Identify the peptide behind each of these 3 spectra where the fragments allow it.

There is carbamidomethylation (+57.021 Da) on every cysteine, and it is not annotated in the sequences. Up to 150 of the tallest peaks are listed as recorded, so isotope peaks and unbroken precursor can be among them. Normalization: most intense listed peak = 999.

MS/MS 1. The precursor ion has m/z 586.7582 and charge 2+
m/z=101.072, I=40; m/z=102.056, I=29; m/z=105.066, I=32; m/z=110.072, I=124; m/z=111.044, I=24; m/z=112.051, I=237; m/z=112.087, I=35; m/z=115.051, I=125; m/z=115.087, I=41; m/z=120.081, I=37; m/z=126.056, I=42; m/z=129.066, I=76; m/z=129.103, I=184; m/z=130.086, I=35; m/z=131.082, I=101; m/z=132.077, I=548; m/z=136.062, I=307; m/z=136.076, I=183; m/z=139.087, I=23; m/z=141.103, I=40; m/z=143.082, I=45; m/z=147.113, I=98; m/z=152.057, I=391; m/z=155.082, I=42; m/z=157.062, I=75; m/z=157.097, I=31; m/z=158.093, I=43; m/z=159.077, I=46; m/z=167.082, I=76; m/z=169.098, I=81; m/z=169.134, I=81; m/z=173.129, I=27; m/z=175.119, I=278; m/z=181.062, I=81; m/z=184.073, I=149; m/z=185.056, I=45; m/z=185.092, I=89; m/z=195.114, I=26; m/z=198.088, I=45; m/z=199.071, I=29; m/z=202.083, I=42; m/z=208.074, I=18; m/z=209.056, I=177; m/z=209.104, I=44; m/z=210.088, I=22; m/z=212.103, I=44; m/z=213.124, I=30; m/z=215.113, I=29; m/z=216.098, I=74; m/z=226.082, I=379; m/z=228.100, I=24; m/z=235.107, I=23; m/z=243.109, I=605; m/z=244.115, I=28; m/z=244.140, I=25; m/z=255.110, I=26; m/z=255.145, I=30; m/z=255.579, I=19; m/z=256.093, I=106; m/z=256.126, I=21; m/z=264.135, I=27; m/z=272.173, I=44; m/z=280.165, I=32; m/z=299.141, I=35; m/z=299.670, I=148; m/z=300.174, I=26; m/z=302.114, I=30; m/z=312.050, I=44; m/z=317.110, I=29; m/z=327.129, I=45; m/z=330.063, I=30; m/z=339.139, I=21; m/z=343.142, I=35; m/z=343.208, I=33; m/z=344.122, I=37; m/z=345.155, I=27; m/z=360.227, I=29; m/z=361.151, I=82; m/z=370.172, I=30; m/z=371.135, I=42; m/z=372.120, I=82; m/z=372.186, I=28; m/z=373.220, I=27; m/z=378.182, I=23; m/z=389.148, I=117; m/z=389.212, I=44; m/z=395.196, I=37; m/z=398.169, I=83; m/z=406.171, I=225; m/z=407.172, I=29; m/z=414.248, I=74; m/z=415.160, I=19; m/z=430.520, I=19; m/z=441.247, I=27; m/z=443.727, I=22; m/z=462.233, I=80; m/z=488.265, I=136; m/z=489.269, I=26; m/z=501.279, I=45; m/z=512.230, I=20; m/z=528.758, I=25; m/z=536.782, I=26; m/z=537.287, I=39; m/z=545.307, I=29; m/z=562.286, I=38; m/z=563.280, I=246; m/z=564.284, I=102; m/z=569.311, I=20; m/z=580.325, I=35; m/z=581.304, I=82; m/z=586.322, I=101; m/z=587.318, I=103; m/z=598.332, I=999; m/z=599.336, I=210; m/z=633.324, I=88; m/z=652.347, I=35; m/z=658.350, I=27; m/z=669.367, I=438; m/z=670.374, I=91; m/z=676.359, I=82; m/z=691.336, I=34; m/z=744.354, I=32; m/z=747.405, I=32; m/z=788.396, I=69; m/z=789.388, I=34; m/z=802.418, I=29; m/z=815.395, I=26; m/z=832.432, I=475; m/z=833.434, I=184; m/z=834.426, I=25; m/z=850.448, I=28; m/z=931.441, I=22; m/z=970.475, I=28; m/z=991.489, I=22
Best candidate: NQYAPSAVS[Phospho]R, probability 95%; alternatively NQYAPS[Phospho]AVSR, probability 5%
Localization is not certain.
Formula: C46H74N15O19P
Share of listed intensity explained: 41%
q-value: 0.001
Labelled peaks, taking the likeliest candidate: 101.072 -> imm(Q), 112.087 -> imm(R-NH3), 136.076 -> imm(Y), 158.093 -> y1-NH3+, 175.119 -> y1+, 215.113 -> a2+, 226.082 -> b2-NH3+, 243.109 -> b2+, 244.115 -> b2+ isotope, 244.140 -> y2-H3PO4+, 299.670 -> y6-H3PO4++, 300.174 -> y6-H3PO4++ isotope, 343.208 -> y3-H3PO4+, 378.182 -> a3+, 389.148 -> b3-NH3+, 406.171 -> b3+, 407.172 -> b3+ isotope, 414.248 -> y4-H3PO4+, 501.279 -> y5-H3PO4+, 512.230 -> y4+, 598.332 -> y6-H3PO4+, 599.336 -> y6-H3PO4+ isotope, 669.367 -> y7-H3PO4+, 670.374 -> y7-H3PO4+ isotope, 832.432 -> y8-H3PO4+, 833.434 -> y8-H3PO4+ isotope

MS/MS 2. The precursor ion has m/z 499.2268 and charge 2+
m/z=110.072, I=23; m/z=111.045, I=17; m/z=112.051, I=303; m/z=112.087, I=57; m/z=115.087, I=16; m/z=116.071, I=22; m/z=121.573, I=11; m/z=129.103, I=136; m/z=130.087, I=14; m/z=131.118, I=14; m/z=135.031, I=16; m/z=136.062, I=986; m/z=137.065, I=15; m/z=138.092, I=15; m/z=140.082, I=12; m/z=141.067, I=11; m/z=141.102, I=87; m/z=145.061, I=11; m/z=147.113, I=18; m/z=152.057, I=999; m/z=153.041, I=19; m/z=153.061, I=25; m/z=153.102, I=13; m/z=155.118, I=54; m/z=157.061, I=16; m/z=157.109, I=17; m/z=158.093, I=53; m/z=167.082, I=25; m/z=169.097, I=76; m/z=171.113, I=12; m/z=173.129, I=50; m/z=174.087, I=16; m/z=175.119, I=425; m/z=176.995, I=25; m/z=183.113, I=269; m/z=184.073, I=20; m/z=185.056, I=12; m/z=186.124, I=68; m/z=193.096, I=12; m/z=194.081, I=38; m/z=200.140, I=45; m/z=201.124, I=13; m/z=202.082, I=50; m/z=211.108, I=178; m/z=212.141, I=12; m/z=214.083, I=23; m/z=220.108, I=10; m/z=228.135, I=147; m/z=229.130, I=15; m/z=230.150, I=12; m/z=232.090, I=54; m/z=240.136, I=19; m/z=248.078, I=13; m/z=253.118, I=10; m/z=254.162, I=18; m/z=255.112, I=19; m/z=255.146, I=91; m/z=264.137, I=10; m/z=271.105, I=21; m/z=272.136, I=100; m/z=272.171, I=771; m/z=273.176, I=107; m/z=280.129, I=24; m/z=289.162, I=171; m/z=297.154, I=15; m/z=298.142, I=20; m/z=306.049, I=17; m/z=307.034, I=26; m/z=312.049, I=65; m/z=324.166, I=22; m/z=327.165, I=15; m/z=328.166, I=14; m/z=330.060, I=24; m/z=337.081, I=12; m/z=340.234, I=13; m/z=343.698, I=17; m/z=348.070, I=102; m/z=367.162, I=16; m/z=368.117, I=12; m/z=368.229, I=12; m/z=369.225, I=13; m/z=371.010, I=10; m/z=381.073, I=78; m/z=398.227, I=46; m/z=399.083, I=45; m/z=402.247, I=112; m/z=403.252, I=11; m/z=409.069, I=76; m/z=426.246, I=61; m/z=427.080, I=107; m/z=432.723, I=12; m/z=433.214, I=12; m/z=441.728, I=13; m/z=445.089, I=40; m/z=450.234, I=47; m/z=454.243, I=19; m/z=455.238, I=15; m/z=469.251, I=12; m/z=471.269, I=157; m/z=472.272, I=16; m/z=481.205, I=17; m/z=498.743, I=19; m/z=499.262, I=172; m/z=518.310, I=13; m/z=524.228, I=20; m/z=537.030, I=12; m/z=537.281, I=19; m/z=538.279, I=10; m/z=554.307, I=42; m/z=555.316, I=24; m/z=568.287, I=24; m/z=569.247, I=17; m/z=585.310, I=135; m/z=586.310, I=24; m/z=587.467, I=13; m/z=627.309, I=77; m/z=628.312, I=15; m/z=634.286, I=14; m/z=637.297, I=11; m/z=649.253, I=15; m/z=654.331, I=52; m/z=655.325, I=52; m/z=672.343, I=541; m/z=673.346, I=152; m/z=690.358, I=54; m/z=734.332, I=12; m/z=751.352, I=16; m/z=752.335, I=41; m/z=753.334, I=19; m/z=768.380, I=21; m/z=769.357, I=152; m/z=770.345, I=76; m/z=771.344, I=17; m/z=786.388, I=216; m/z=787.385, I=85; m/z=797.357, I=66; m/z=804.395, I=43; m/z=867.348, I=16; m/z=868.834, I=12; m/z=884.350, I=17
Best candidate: LNSNS[Phospho]INR, probability 99%
Formula: C36H65N14O17P
Share of listed intensity explained: 28%
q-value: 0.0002
Labelled peaks: 112.087 -> imm(R-NH3), 157.109 -> y1-H2O+, 158.093 -> y1-NH3+, 175.119 -> y1+, 200.140 -> a2+, 211.108 -> b2-NH3+, 228.135 -> b2+, 272.136 -> y2-NH3+, 289.162 -> y2+, 297.154 -> b3-H2O+, 298.142 -> b3-NH3+, 402.247 -> y3+, 403.252 -> y3+ isotope, 450.234 -> precursor-H3PO4++, 471.269 -> y4-H3PO4+, 472.272 -> y4-H3PO4+ isotope, 569.247 -> y4+, 585.310 -> y5-H3PO4+, 586.310 -> y5-H3PO4+ isotope, 672.343 -> y6-H3PO4+, 673.346 -> y6-H3PO4+ isotope, 786.388 -> y7-H3PO4+, 787.385 -> y7-H3PO4+ isotope

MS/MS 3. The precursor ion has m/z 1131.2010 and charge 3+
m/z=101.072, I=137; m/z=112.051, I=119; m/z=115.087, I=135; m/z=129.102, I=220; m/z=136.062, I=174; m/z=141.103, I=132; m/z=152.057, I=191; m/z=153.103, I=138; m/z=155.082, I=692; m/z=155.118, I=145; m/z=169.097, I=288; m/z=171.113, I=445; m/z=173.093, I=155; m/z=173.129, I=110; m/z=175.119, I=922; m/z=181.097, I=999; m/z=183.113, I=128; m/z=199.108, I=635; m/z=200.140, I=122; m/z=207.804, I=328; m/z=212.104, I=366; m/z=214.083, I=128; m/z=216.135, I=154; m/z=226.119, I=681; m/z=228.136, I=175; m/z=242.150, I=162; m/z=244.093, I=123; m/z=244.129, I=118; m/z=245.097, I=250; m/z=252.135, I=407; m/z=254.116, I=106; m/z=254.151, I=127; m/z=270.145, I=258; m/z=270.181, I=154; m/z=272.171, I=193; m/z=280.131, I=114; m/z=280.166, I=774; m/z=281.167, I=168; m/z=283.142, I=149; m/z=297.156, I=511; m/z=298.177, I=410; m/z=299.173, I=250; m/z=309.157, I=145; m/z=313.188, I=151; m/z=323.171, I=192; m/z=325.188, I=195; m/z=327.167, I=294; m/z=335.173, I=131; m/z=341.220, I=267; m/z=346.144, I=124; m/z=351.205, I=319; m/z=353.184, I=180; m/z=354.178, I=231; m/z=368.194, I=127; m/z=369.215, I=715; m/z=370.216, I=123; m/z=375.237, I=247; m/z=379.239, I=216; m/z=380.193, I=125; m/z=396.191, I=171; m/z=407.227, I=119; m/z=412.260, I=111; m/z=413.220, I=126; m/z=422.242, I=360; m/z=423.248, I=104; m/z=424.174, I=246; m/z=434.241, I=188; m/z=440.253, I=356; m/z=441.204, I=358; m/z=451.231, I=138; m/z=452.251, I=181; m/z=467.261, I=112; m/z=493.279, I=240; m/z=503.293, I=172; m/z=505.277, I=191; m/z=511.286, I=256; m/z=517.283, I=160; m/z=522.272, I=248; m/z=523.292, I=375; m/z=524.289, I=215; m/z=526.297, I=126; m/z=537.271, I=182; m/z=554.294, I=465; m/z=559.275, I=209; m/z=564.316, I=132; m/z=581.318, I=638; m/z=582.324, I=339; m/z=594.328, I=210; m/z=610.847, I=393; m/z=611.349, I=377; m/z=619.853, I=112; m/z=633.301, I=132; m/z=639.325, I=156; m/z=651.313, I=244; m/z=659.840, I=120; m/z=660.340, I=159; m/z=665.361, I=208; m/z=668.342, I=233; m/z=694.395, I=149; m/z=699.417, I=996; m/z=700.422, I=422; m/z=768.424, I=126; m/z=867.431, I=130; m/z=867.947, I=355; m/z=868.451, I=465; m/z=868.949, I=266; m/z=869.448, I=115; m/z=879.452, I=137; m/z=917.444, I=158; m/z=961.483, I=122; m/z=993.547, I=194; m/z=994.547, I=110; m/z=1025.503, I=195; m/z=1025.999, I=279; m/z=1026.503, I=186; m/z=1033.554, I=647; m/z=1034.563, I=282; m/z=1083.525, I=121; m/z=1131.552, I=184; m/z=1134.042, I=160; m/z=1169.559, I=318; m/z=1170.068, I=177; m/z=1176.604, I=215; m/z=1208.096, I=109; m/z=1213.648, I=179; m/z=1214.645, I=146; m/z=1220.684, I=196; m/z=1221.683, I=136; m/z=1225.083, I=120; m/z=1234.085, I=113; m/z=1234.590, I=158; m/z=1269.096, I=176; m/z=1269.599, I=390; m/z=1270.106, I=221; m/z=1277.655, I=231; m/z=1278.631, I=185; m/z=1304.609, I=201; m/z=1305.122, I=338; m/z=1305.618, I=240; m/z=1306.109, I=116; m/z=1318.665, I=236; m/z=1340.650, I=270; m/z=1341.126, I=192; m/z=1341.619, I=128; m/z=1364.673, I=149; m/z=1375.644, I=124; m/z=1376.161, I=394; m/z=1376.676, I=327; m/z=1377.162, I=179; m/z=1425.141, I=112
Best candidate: S[Phospho]GSLNINPNPAGPGAAPTM[Oxidation]IASPM[Oxidation]PGGQLPATHR, probability 60%; alternatively SGS[Phospho]LNINPNPAGPGAAPTM[Oxidation]IASPM[Oxidation]PGGQLPATHR, probability 25%; alternatively other, probability 15%
Localization is not certain.
Labelled peaks, taking the likeliest candidate: 101.072 -> imm(Q), 175.119 -> y1+, 214.083 -> b3-H3PO4+, 327.167 -> b4-H3PO4+, 413.220 -> y3+, 441.204 -> b5-H3PO4+, 517.283 -> y10++, 554.294 -> b6-H3PO4+, 581.318 -> y5+, 582.324 -> y5+ isotope, 639.325 -> y12++, 668.342 -> b7-H3PO4+, 694.395 -> y6+, 1033.554 -> y10+, 1034.563 -> y10+ isotope, 1208.096 -> y25++, 1213.648 -> y12-CH4SO+, 1214.645 -> y12-CH4SO+ isotope, 1277.655 -> y12+, 1364.673 -> y13+

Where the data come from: The specimen is from Neurospora crassa. Peptides were produced with trypsin as the protease. The instrument was Q Exactive.